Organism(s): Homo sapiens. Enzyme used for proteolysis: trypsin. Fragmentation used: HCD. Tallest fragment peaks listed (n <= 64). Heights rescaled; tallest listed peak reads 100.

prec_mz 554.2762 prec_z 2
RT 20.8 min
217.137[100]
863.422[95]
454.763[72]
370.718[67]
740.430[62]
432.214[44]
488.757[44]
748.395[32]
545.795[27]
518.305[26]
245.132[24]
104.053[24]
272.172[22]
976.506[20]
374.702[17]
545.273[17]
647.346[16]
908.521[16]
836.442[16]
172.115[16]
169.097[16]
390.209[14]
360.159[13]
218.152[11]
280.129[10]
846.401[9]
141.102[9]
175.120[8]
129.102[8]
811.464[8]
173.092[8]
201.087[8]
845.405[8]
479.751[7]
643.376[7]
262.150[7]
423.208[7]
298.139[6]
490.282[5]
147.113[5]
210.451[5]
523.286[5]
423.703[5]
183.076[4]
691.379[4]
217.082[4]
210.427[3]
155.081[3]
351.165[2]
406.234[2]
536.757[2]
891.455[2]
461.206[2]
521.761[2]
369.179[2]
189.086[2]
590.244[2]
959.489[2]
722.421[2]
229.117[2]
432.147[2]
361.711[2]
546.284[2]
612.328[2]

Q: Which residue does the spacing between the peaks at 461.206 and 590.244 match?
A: The match is glutamate (E): gap 129.038, residue mass 129.043.

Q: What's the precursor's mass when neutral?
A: By the relation M = (m/z − 1.00728) × 2, M is 1106.538 Da.

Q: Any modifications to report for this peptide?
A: Nope.

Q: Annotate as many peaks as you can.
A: immonium M (104.05); y1 (175.12); int DT-CO (189.09); int DT (217.08); a2 (217.14); int LD (229.12); b2 (245.13); y2 (262.15); b6-NH3²⁺ (351.17); b3 (360.16); y6²⁺ (374.70); y3 (390.21); y7-H2O²⁺ (423.21); b7²⁺ (423.70); y7²⁺ (432.21); b4 (461.21); y8-H2O²⁺ (479.75); y8²⁺ (488.76); y4 (518.31); precursor-H2O²⁺ (545.27); b5 (590.24); y5 (647.35); y6 (748.40); y7-H2O (845.41); b7 (846.40); y7 (863.42); y8 (976.51)

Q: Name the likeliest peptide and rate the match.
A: MLDTEKQSR
Match probability: 99%

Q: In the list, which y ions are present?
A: y1, y2, y3, y4, y5, y6, y7 and y8.

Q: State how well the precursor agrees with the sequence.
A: m/z (calc) = 554.2768; error = -1.0 ppm.